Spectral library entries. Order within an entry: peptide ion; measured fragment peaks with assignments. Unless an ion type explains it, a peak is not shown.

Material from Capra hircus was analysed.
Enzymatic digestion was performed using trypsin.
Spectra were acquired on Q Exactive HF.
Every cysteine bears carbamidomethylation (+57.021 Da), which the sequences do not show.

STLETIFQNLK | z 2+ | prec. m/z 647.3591
<pre>
102.055, 21.0 "imm E"
120.081, 100.0 "imm F"
129.102, 46.5 "y1-H2O"
147.113, 42.1 "y1"
161.092, 17.8 "a2"
189.087, 29.9 "b2"
215.139, 33.6 "internal TL"
228.134, 14.8 "internal NL"
243.134, 26.5 "internal LE"
276.134, 13.2 "internal FQ"
284.160, 35.1 "b3-H2O"
302.170, 4.9 "b3"
326.170, 5.1 "internal TLE-H2O"
344.181, 4.7 "internal TLE"
374.239, 18.4 "y3"
390.176, 5.0 "internal FQN"
431.210, 3.2 "b4"
502.297, 11.2 "y4"
649.365, 34.1 "y5"
762.449, 16.8 "y6"
863.497, 32.9 "y7"
974.520, 3.7 "y8-H2O"
992.540, 24.9 "y8"
1087.608, 3.3 "y9-H2O"
1105.618, 4.2 "y9"
</pre>
Probability correct: 0.99

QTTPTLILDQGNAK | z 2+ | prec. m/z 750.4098
<pre>
129.102, 100.0 "y1-H2O"
147.113, 50.5 "y1"
171.113, 27.0 "internal TP-CO"
199.108, 33.9 "internal TP"
212.103, 53.9 "b2-H2O"
230.113, 72.7 "b2"
244.093, 9.7 "internal DQ"
294.181, 13.6 "internal PTL-H2O"
312.191, 16.8 "internal PTL"
313.150, 39.5 "b3-H2O"
331.160, 17.7 "b3"
357.177, 8.1 "internal LDQ"
372.188, 3.2 "y4-NH3"
389.214, 15.7 "y4"
413.238, 3.2 "internal TPTL"
425.273, 8.0 "internal PTLI"
500.247, 17.8 "y5-NH3"
512.237, 10.5 "b5-NH3"
517.274, 37.4 "y5"
585.330, 14.4 "y11(2+)"
624.335, 8.4 "b6-H2O"
626.848, 8.3 "y12-H2O(2+)"
632.300, 33.6 "y6"
635.849, 2.6 "y12(2+)"
728.358, 2.9 "y7-NH3"
737.414, 10.0 "b7-H2O"
745.384, 61.1 "y7"
858.466, 47.4 "y8"
971.550, 26.8 "y9"
1072.592, 11.3 "y10"
1152.631, 3.3 "y11-NH3"
1169.653, 70.6 "y11"
1270.696, 15.2 "y12"
</pre>
Probability correct: 0.99

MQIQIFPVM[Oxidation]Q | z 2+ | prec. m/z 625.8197
<pre>
101.071, 35.0 "imm Q"
104.053, 58.9 "imm M"
120.081, 88.5 "imm F"
130.050, 43.9 "y1-NH3"
147.076, 67.2 "y1"
197.128, 27.6 "internal PV"
230.113, 36.0 "y2-CH4SO"
242.150, 44.2 "internal QI"
260.106, 100.0 "b2"
277.084, 12.8 "y2-NH3"
294.111, 96.5 "y2"
344.164, 44.0 "internal PVM[Oxidation]"
355.233, 15.1 "internal IQI"
373.190, 29.9 "b3"
389.216, 5.7 "internal QIF"
393.179, 7.3 "y3"
426.232, 19.0 "y4-CH4SO"
490.232, 62.0 "y4"
501.247, 26.5 "b4"
573.303, 16.2 "y5-CH4SO"
586.337, 3.7 "a5"
614.331, 20.4 "b5"
637.301, 26.2 "y5"
761.397, 14.9 "b6"
</pre>
Probability correct: 0.99

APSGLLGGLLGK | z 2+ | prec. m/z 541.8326
<pre>
84.081, 13.4 "imm K-NH3"
86.097, 100.0 "imm L/I"
129.102, 18.2 "y1-H2O"
141.102, 13.9 "a2"
147.113, 11.1 "y1"
169.097, 9.8 "b2"
185.092, 6.4 "internal PS"
204.134, 9.3 "y2"
228.134, 5.6 "a3"
256.129, 2.3 "b3"
313.150, 1.1 "b4"
317.218, 2.7 "y3"
341.218, 1.9 "internal GLLG"
355.197, 2.5 "internal PSGL"
487.325, 2.0 "y5"
506.313, 9.1 "y11(2+)"
544.345, 8.4 "y6"
657.428, 7.5 "y7"
827.528, 4.0 "y9"
914.566, 8.3 "y10"
</pre>
Probability correct: 0.99